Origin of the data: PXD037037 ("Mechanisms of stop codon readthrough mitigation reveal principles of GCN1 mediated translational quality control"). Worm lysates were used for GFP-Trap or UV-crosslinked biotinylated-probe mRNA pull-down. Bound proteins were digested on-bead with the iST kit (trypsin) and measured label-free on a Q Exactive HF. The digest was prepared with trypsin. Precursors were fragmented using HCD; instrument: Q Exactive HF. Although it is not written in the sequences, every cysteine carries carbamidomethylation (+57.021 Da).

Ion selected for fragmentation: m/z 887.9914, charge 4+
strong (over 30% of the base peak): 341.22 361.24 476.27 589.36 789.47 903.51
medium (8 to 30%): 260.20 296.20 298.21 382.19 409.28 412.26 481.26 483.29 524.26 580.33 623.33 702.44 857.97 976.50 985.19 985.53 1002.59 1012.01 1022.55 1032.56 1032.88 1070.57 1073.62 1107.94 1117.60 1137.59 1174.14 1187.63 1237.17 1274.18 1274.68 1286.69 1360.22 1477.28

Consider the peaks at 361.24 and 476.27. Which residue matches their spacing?
Subtraction gives 115.03, which matches the residue mass of aspartate (D) (115.03).

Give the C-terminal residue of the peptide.
Lysine, i.e. K.

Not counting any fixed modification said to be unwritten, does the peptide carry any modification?
Negative.

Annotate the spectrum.
b3 341.22, y8 903.51, y5 589.36, y3 361.24, y4 476.27, y7 789.47, y27+++ 13C 985.53, y24++ 1286.69, y22++ 1187.63, b24++ 13C 1274.68, y25++ 1360.22, y23++ 1237.17, b21++ 1117.60, y9 1002.59, y6 702.44, int(NLIA) 412.26, y10 1073.62, y2 260.20, int(PHFV) 481.26, b24++ 1274.18, y27++ 1477.28, int(LIA) 298.21, y19++ 1022.55, y27+++ 985.19, int(PHFVV) 580.33, int(PHF) 382.19, b22++ 1174.14, y16++ 857.97, y31+++ 1107.94, y29+++ 1032.56

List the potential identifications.
INLIAAPHFVVTTQTLDREGGIEAVNSILDTIK (confidence 99%)

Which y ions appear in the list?
y2, y3, y4, y5, y6, y7, y8, y9, y10, y16, y19, y22, y23, y24, y25, y27, y29 and y31.

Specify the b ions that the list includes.
b3, b21, b22 and b24.